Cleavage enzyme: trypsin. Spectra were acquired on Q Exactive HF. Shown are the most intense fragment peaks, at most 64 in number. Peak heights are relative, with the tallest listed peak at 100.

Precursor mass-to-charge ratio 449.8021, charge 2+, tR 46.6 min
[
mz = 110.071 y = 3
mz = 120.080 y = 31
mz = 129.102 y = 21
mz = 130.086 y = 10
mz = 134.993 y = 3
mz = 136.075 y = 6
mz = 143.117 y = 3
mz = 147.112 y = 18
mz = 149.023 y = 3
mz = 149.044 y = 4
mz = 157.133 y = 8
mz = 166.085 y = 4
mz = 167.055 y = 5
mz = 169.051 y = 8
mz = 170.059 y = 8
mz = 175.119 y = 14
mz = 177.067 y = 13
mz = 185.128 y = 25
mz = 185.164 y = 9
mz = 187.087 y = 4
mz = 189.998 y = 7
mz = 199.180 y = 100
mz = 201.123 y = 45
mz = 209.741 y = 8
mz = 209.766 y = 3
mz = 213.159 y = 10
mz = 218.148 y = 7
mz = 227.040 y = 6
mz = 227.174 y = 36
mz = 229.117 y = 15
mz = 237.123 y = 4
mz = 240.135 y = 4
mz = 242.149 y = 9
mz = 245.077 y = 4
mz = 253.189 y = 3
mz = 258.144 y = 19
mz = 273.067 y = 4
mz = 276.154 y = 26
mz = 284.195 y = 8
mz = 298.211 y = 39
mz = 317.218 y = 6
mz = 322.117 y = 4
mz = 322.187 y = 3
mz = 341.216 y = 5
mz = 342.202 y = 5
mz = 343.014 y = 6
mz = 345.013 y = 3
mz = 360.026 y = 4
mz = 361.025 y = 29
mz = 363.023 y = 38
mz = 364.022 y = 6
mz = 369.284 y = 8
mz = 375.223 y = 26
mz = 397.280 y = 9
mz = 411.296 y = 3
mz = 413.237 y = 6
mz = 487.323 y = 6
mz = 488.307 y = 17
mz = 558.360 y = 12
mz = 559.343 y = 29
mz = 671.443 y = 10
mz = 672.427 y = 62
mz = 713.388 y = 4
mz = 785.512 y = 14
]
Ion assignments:
mz,ion
147.112,y1 +K
375.223,y3 +LD
488.307,y4 +I
559.343,y5 +A
672.427,y6 +L
785.512,y7 +L
227.174,b2 +LL
411.296,b4 +LA
129.102,y1-H2O
130.086,y1-NH3
199.180,a2
298.211,LLA internal
342.202,ILD internal
413.237,AILD internal
Best hit: LLLAILDK
Confidence: probable, 85%
Could also be: LLLAIIDK, unlikely, 5%; LIIALLDK, unlikely, 5%
I/L variants: identical fragment masses.
Modifications: none; Elemental formula: C43H79N9O11; Theoretical neutral mass: 897.5899 Da; Share of listed intensity explained: 44%; Bond coverage: 6 of 7; Precursor neutral mass: 897.590 Da